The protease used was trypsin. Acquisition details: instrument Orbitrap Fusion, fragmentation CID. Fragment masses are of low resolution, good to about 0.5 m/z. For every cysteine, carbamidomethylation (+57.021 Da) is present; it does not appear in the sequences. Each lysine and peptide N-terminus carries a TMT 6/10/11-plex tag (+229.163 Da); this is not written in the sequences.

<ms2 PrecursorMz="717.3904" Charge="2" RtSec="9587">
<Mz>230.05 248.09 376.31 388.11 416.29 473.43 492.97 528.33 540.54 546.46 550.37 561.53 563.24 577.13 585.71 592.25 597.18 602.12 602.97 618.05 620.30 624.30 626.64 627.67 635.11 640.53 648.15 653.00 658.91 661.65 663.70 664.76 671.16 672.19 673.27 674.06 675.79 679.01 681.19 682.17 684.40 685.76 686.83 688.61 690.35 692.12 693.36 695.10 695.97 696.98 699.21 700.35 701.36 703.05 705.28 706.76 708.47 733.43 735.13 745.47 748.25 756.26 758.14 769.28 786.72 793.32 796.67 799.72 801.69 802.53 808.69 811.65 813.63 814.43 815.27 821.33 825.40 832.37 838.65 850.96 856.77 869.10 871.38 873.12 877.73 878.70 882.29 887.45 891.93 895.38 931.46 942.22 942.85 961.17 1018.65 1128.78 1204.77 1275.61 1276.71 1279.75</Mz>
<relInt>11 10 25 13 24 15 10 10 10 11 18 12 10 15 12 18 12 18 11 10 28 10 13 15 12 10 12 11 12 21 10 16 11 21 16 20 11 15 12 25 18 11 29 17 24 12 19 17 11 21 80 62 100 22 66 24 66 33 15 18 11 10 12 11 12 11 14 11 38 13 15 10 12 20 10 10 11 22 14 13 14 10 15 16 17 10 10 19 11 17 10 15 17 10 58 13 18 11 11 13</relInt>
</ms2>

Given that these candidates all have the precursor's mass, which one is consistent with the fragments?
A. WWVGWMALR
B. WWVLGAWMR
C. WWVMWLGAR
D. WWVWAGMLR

Candidate B: WWVLGAWMR. Match counts for b and y ions: 7 for A, 12 for B, 6 for C and 7 for D.

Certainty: 99%
Peak annotations: 416.29 is b1, 563.24 is y4, 620.30 is y5, 701.36 is b3, 708.47 is prec-H2O^2+, 733.43 is y6, 832.37 is y7, 1018.65 is y8